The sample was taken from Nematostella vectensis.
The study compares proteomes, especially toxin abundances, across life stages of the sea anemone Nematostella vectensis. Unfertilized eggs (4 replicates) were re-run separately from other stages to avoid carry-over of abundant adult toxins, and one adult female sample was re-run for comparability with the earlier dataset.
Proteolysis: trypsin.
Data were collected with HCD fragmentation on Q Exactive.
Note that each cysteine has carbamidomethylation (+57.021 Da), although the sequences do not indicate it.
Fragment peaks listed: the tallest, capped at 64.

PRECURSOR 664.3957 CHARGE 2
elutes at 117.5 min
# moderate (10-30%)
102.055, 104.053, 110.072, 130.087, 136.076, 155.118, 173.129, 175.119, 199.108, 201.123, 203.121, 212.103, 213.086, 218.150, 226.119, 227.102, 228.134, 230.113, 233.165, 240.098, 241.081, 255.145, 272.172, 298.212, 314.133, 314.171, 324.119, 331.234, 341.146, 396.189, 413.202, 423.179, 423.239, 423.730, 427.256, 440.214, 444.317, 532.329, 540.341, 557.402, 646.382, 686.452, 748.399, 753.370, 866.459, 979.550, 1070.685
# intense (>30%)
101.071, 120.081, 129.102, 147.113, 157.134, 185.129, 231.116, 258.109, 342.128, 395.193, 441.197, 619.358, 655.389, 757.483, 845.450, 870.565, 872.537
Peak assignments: 147.113 (y1 +K) | 218.150 (y2 +A) | 331.234 (y3 +L) | 444.317 (y4 +L) | 557.402 (y5 +I) | 686.452 (y6 +E) | 757.483 (y7 +A) | 870.565 (y8 +I) | 1070.685 (y10 +TV) | 258.109 (b2 +QE) | 129.102 (y1-H2O) | 130.087 (y1-NH3) | 201.123 (y2-NH3) | 240.098 (b2-H2O) | 241.081 (b2-NH3) | 341.146 (b3-H2O) | 342.128 (b3-NH3) | 440.214 (b4-H2O) | 441.197 (b4-NH3) | 866.459 (b8-H2O) | 979.550 (b9-H2O) | 101.071 (a1) | 230.113 (a2) | 655.389 (precursor-H2O^2) | 298.212 (int LLA) | 314.171 (int IAE) | 427.256 (int IAEI) | 102.055 (immonium E)
Best hit: QETVIAEILLAK
Posterior probability: 99%
Alternatives: n/a
Calculated monoisotopic mass: 1326.7759 Da
Mass error: +0.7 ppm
Matched intensity: 46%
Cleavages seen: 9 of 11
Order not fixed by the main ion series: Q1-E2, T3-V4